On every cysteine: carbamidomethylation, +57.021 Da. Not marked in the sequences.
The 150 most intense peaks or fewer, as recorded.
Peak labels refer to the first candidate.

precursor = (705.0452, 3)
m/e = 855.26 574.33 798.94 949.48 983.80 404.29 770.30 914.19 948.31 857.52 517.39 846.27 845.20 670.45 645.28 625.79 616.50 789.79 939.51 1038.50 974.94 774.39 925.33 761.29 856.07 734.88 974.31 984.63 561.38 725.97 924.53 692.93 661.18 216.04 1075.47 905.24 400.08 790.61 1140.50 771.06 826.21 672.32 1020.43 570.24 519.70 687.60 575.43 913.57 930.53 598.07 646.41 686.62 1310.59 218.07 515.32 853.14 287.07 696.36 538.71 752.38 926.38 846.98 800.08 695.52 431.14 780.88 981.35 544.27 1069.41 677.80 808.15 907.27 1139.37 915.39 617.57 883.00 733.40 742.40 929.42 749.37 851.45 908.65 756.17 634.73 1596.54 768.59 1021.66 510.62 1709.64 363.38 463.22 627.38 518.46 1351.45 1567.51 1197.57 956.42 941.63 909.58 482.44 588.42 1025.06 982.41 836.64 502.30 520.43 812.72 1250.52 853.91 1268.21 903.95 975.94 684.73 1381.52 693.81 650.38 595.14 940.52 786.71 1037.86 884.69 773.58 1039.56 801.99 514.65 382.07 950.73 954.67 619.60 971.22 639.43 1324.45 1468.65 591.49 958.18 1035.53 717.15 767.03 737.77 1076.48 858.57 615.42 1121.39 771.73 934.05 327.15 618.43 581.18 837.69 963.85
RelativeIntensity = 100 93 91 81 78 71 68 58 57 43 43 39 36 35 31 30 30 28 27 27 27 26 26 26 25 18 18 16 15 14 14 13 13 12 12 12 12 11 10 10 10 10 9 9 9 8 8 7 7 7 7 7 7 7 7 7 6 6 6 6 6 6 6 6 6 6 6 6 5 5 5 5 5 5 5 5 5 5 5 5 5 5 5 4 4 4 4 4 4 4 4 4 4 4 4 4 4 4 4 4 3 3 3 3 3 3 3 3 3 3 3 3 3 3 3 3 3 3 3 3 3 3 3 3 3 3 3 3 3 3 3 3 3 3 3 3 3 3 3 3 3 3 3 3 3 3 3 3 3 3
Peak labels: 218.07: y2+, 404.29: y3+, 517.39: y4+, 574.33: y5+, 645.28: y6+, 774.39: y7+, 845.20: y8+, 974.31: y9+, 1075.47: y10+, 857.52: y16++, 914.19: y17++, 949.48: y18++, 216.04: b2+, 287.07: b3+, 400.08: b4+, 515.32: b5+, 616.50: b6+, 826.21: b8+, 925.33: b9+, 1038.50: b10+, 519.70: b10++, 570.24: b11++, 670.45: b13++, 1468.65: b14+, 734.88: b14++, 770.30: b15++, 798.94: b16++, 855.26: b17++, 948.31: b18++, 983.80: b19++, 905.24: y17-H2O++, 561.38: b11-H2O++, 625.79: b12-H2O++, 725.97: b14-H2O++, 761.29: b15-H2O++, 789.79: b16-H2O++, 939.51: b18-H2O++, 974.94: b19-H2O++, 518.46: y4+ isotope, 575.43: y5+ isotope, 617.57: b6+ isotope, 646.41: y6+ isotope, 926.38: b9+ isotope, 1039.56: b10+ isotope, 1076.48: y10+ isotope
Hits:
* NTAIDTPIVITEAEAGLWAK | almost certain, 99%
PTMs: none | Precursor mass error: +1.6 ppm | Cleavages seen: 17 of 19 | From protein: Copper amine oxidase-like N-terminal domain-containing protein (CLNEO_01590, A0A136WHZ4) | Residues: 521-540 | Taxon: Anaerotignum neopropionicum | Observed mass: 2112.114 Da | Residues whose order the peaks leave open: N1-T2, P7-I8

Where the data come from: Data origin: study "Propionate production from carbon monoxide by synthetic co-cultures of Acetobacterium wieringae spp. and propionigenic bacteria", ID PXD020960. The study's record names Acetobacterium wieringae and Anaerotignum neopropionicum DSM 3847. Sample conditions: strain: Acetobacterium wieringae strain JM + Anaerotignum neopropionicum DSM 3847; material: cell pellet; treatment: carbon monoxide with 20 mM acetate; medium: basal medium with 1 mM formate, 0.1 g/L yeast extract, 20 mM acetate, CO/N2/CO2 (50:30:20) headspace; time: day 4; extract: SDS lysate, in-gel trypsin digest; fraction: gel slice 1. Enzyme used for proteolysis: trypsin. For these measurements the instrument was LTQ Orbitrap and fragmentation was done by CID. Fragment m/z values are accurate only to about 0.5.